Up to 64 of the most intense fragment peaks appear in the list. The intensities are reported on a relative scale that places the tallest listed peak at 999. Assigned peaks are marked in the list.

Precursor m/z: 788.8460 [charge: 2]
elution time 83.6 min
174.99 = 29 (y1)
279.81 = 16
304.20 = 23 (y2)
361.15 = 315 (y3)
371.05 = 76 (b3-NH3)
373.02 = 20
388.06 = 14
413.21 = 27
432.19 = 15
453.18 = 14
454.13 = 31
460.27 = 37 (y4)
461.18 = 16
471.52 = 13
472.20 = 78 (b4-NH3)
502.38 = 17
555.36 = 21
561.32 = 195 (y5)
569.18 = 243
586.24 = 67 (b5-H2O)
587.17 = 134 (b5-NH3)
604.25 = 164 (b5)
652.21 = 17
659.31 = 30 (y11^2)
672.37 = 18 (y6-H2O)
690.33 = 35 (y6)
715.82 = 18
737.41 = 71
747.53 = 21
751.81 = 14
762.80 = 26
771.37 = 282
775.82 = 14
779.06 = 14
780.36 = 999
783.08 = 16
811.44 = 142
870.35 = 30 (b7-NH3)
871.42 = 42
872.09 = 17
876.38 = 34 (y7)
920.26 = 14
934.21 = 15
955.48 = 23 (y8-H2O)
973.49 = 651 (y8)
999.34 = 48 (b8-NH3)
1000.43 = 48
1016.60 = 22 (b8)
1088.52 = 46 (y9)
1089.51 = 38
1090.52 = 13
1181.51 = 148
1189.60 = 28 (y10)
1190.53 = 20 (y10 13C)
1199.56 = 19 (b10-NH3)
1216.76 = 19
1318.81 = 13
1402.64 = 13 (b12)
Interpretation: QMQTDPWETVGER (confidence 0.99)
Modifications: none
Molecular formula: C66H101N19O24S
Monoisotopic mass: 1575.6988 Da
Precursor error: -13.5 ppm
Explained intensity: 47%
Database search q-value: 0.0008
From protein: Small ribosomal subunit protein bS1 (dsmv_1445, S7U1X6)
Precursor neutral mass: 1575.677 Da
Order not fixed by the main ion series: Q1-M2

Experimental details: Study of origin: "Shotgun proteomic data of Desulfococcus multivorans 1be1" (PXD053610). Species sampled: Desulfococcus multivorans DSM 2059. Conditions of this sample: strain: 1be1 (DSM 2059); material: cells; extract: whole-cell lysate, tryptic digest (soluble proteins, shotgun). The enzyme used for digestion was trypsin. Instrument = Bruker Daltonics amaZon series. Fragment tolerance: 0.5 m/z.